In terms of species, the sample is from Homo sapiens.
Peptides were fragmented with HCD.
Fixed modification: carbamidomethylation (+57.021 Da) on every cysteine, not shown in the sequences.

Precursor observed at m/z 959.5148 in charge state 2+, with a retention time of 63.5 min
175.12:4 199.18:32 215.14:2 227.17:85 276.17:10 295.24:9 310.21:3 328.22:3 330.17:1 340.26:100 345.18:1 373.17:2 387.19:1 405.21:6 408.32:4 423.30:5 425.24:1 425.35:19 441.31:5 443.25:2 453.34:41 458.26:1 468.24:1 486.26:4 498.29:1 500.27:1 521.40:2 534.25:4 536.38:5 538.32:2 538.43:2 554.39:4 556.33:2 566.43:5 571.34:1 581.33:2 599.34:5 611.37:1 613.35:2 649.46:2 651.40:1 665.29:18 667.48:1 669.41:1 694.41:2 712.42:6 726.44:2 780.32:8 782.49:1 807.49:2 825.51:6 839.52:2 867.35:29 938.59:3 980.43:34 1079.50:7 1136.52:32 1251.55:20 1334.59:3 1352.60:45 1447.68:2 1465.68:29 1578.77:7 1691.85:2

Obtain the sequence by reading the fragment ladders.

The neutral mass is 1917.015 Da for the 2+ precursor at m/z 959.5148.

y ions, from the C-terminus, starting at water plus a proton (19.018):
y1 175.12: +156.10 = R
y2 276.17: +101.05 = T
y3 405.21: +129.04 = E
y4 534.25: +129.04 = E
y5 665.29: +131.04 = M
y6 780.32: +115.03 = D
y7 867.35: +87.03 = S
y8 980.43: +113.08 = L/I
y9 1079.50: +99.07 = V
y10 1136.52: +57.02 = G
y11 1251.55: +115.03 = D
y12 1352.60: +101.05 = T
y13 1465.68: +113.08 = L/I
y14 1578.77: +113.09 = L/I
y15 1691.85: +113.08 = L/I
From the end of the y ladder to the whole peptide (MH+): 226.17 = a gap consistent with L/I + L/I

b series | from N-terminus | start H+ (1.007):
b2 227.17: +226.16 = a gap consistent with L/I + L/I
b3 340.26: +113.09 = L/I
b4 453.34: +113.08 = L/I
b5 566.43: +113.09 = L/I
b7 782.49: +216.06 = a mass that would fit D + T, or E + S
b8 839.52: +57.03 = G
b9 938.59: +99.07 = V

The steps fix (226.16 Da)LLLTDGVLSDMEETR, where a mass stands for residues that they leave open. Leu and Ile weigh the same, so both are written L.

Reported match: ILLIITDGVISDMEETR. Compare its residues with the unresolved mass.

IL weighs 226.168, for the gap of 226.16.
Whole peptide: calculated 1917.013 Da, measured 1917.015.

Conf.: 0.99
Peaks accounted for:
y1: 175.12
a2: 199.18
int. IT: 215.14
b2: 227.17
y2: 276.17
int. IIT-H2O: 310.21
int. IIT: 328.22
int. ITD: 330.17
b3: 340.26
int. TDGV: 373.17
int. ITDG: 387.19
y3: 405.21
a4: 425.35
int. LIIT: 441.31
int. IITD: 443.25
b4: 453.34
y4: 534.25
a5: 538.43
b5: 566.43
b6-H2O: 649.46
y5: 665.29
y6: 780.32
b7: 782.49
b8: 839.52
y7: 867.35
b9: 938.59
y8: 980.43
y9: 1079.50
y10: 1136.52
y11: 1251.55
y12-H2O: 1334.59
y12: 1352.60
y13-H2O: 1447.68
y13: 1465.68
y14: 1578.77
y15: 1691.85